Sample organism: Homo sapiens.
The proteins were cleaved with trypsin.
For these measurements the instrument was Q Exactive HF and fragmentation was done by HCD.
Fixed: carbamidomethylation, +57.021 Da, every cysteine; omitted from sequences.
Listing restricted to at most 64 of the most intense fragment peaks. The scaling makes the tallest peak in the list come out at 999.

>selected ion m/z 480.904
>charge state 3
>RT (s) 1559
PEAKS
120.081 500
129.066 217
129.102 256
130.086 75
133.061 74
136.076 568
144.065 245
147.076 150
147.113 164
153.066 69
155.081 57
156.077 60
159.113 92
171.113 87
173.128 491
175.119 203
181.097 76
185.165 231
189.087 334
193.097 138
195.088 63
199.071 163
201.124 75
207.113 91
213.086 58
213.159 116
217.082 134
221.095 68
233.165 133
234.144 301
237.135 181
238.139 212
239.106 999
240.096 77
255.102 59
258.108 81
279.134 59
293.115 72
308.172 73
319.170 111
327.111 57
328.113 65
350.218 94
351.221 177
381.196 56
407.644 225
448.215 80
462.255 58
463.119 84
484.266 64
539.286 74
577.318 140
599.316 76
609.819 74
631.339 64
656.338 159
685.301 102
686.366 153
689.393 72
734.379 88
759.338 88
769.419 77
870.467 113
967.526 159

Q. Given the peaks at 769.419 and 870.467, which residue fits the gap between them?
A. The separation is 101.048, consistent with threonine (T) at residue mass 101.048.

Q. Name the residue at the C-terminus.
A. Lysine, i.e. K.

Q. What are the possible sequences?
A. DTEQPTLGHLDSK [near certain, 99%]

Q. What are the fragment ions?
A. 129.10 (y1-H2O) | 130.09 (y1-NH3) | 147.11 (y1) | 189.09 (a2) | 199.07 (b2-H2O) | 217.08 (b2) | 234.14 (y2) | 308.17 (int. LGH) | 328.11 (b3-H2O) | 462.26 (y4) | 484.27 (y9(2+)) | 539.29 (y10-H2O(2+)) | 599.32 (y5) | 656.34 (y6) | 769.42 (y7) | 870.47 (y8) | 967.53 (y9)

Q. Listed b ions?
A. b2.